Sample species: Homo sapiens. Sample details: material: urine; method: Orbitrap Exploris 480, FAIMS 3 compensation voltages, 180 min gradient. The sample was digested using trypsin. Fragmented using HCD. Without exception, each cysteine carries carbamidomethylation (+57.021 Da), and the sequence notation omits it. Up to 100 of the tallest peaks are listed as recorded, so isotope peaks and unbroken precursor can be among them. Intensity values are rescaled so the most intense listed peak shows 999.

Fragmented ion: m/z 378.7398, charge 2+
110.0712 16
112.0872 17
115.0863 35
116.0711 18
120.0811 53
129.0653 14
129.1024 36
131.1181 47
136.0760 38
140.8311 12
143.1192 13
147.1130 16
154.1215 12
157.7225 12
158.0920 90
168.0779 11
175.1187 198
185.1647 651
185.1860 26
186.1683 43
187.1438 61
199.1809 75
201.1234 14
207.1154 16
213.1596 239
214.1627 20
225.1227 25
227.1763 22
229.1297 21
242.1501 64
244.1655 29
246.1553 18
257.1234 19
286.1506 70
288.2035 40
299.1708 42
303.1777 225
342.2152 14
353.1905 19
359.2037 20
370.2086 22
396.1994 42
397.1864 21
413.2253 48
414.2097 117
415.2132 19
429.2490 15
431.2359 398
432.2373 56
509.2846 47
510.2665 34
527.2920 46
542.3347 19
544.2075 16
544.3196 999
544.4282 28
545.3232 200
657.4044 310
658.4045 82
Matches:
#1 VLLQGAR	99%
Modifications: none | Molecular formula: C33H61N11O9 | Intensity explained: 84% | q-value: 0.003 | Specificity: one end was not made by the enzyme
Peak labels: 544.3196 -> y5, 185.1647 -> a2, 431.2359 -> y4, 657.4044 -> y6, 213.1596 -> b2, 303.1777 -> y3, 545.3232 -> y5 iso1, 175.1187 -> y1, 414.2097 -> y4-NH3, 158.0920 -> y1-NH3, 658.4045 -> y6 iso1, 199.1809 -> internal LL-CO, 286.1506 -> y3-NH3, 242.1501 -> internal LQ, 432.2373 -> y4 iso1, 413.2253 -> y4-H2O, 527.2920 -> y5-NH3, 186.1683 -> a2 iso1, 299.1708 -> internal LQG, 370.2086 -> internal LQGA, 227.1763 -> internal LL, 229.1297 -> y2-NH3, 214.1627 -> b2 iso1, 415.2132 -> y4-NH3 iso1, 257.1234 -> internal QGA, 246.1553 -> y2, 112.0872 -> immonium R-NH3, 129.0653 -> internal GA